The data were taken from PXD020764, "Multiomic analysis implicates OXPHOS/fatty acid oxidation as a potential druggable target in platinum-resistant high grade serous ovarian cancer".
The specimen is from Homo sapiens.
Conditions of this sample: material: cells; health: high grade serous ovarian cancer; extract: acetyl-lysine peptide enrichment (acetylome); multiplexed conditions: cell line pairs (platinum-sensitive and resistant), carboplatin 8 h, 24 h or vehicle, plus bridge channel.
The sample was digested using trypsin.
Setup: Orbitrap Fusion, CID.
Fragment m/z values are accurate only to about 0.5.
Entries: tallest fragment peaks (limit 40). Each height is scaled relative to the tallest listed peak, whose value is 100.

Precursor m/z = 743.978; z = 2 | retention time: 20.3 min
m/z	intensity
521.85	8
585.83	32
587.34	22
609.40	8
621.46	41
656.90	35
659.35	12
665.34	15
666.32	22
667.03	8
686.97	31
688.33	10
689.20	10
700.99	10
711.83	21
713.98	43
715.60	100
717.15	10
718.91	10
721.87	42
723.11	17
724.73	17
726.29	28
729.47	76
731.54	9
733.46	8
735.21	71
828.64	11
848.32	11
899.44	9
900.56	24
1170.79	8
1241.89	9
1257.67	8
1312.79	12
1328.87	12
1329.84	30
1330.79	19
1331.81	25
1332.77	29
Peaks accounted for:
585.83  b6^2
587.34  b1
621.46  b7^2
656.90  b8^2
659.35  y6
715.60  b2
735.21  precursor-H2O^2
828.64  b3
899.44  b4
900.56  y8
1170.79  b6
1241.89  b7
1312.79  b8
Assignment: (tmt)-K(tmt)QLATK(ac)AAR
P(correct): 99%
Not ruled out: -
Modified residues: a TMT 6/10/11-plex tag on the N-terminus, a TMT 6/10/11-plex tag on K1 and acetylation on K6 | Molecular formula: C60[13C]8H121N17[15N]2O17 | Monoisotopic mass: 1485.9397 Da | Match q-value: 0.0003 | Measured neutral mass: 1485.941 Da | Residues whose order the peaks leave open: T5-K6